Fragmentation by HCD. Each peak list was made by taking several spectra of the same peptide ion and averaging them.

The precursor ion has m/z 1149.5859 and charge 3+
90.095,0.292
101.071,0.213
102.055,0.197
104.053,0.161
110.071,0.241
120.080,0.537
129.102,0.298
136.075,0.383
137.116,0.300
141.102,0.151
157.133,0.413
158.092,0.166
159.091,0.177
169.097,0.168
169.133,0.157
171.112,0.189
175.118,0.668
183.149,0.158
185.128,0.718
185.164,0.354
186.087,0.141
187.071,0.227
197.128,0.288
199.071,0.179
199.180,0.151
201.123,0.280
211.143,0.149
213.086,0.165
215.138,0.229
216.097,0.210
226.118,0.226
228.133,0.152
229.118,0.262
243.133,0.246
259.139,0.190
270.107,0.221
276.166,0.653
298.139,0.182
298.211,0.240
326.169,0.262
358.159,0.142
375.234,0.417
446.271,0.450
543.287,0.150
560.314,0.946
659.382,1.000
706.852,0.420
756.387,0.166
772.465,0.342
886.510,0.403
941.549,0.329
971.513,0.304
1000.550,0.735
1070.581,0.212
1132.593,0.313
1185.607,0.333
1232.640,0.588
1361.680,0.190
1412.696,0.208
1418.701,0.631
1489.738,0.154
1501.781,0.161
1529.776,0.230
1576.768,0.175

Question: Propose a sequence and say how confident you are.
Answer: {"ALIEDSVSRVDTGSVLVESAGETMNNIVNAVTR": 0.99}

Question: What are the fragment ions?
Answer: y6+ at 659.382, y5+ at 560.314, y9+ at 1000.550, b2+ at 185.128, y1+ at 175.118, y2+ at 276.166, y13+ at 1418.701, y11+ at 1232.640, y4+ at 446.271, b14-H2O++ at 706.852, y3+ at 375.234, a2+ at 157.133, y8+ at 886.510, y7+ at 772.465, b11+ at 1185.607, b9+ at 971.513, VT internal at 201.123, VE internal at 229.118, IE internal at 243.133, b3+ at 298.211, b15+ at 1529.776, IE-CO internal at 215.138, GE internal at 187.071, b10+ at 1070.581, SAG internal at 216.097, b14-H2O+ at 1412.696, E immonium at 102.055, y2-NH3+ at 259.139, y12+ at 1361.680, AV internal at 171.112, y15+ at 1576.768, y1-NH3+ at 158.092, b15-H2O++ at 756.387, a15+ at 1501.781, M immonium at 104.053, y14+ at 1489.738, NI internal at 228.133, y5-NH3+ at 543.287, IED internal at 358.159, NA internal at 186.087

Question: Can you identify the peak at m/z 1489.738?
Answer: m/z 1489.738 is assigned as y14+, that is, the last 14 residues (AGETMNNIVNAVTR), charge 1+.